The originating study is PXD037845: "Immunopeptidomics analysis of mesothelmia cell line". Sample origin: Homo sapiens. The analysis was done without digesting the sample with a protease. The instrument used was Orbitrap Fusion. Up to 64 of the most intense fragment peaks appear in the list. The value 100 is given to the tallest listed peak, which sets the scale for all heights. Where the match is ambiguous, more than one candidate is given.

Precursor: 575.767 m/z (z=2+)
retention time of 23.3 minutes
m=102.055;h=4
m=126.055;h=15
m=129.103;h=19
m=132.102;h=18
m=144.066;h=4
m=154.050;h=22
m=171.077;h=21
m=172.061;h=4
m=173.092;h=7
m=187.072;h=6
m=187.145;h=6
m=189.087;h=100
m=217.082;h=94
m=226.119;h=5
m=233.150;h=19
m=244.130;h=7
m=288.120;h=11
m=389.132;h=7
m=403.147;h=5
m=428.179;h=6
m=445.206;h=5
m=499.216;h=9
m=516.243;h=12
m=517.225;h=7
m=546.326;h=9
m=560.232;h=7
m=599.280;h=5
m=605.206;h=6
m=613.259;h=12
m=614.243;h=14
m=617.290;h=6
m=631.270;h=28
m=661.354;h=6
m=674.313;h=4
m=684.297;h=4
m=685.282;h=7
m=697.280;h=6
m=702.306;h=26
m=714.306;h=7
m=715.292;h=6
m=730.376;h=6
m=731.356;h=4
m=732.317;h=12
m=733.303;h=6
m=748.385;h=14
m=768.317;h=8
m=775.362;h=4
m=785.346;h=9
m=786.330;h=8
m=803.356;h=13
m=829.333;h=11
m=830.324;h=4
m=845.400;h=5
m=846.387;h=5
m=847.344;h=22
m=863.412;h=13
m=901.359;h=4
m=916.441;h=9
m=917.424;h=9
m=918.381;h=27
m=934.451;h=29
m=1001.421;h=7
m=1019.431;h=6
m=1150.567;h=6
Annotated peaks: y1 (132.102) | y2 (233.150) | y5 (546.326) | y6 (661.354) | y7 (748.385) | y8 (863.412) | y9 (934.451) | b2 (217.082) | b3 (288.120) | b4 (403.147) | b6 (605.206) | b7 (733.303) | b8 (847.344) | b9 (918.381) | b10 (1019.431) | y7-H2O (730.376) | y7-NH3 (731.356) | y8-H2O (845.400) | y8-NH3 (846.387) | y9-H2O (916.441) | y9-NH3 (917.424) | b7-H2O (715.292) | b8-H2O (829.333) | b8-NH3 (830.324) | b9-NH3 (901.359) | b10-H2O (1001.421) | a2 (189.087) | internal AT (173.092) | internal AD (187.072) | internal DK (244.130) | internal ADSD (389.132) | internal SDKN (445.206) | Imm-E (102.055)
Best hit: SEADSDKNATI, high
Modified residues: none
Elemental formula: C45H75N13O22
Calculated monoisotopic mass: 1149.5150 Da
Matched intensity: 61%
From protein: Desmoplakin (DSP, P15924)
Order not fixed by the main ion series: S1-E2